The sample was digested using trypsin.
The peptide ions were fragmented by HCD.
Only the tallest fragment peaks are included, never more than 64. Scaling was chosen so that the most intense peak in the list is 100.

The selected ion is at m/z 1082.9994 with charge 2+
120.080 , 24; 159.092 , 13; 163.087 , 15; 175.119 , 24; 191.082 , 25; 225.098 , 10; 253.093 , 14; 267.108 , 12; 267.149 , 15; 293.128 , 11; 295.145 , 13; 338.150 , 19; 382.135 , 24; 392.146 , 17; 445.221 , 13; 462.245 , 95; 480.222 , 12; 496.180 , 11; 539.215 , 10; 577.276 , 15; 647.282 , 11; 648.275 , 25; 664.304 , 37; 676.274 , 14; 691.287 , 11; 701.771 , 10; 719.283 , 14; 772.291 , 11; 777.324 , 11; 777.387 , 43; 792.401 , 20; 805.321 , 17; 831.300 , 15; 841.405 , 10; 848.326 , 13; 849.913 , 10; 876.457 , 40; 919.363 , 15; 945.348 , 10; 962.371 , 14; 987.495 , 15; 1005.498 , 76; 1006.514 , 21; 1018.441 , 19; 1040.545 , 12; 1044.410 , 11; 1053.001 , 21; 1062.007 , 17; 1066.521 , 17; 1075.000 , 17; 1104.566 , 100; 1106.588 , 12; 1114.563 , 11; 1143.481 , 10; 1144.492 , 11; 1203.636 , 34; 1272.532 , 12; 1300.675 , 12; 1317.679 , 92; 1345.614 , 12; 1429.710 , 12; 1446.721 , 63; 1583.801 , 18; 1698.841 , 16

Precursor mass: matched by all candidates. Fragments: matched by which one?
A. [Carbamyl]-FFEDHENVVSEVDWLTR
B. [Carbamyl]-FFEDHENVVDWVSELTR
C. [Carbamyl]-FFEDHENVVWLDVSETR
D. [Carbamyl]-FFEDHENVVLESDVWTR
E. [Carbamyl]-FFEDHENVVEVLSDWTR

Choice E, [Carbamyl]-FFEDHENVVEVLSDWTR.

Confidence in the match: 0.99
Fragment matches:
ion	m/z
immonium F	120.08
immonium W	159.09
a1	163.09
y1	175.12
b1	191.08
int DH-CO	225.10
int DH	253.09
int HE	267.11
b2	338.15
int EDH	382.14
int FED	392.15
y3-NH3	445.22
y3	462.25
int HENV	480.22
int DHEN	496.18
y4	577.28
y5-NH3	647.28
y5	664.30
a5	691.29
b5	719.28
y6	777.39
y13++	792.40
b6	848.33
y14++	849.91
y7	876.46
b7-NH3	945.35
b7	962.37
y8-H2O	987.50
y8	1005.50
b8-NH3	1044.41
y9	1104.57
b9-NH3	1143.48
b9-NH3 isotope	1144.49
y10	1203.64
b10-NH3	1272.53
y11	1317.68
y12-NH3	1429.71
y12	1446.72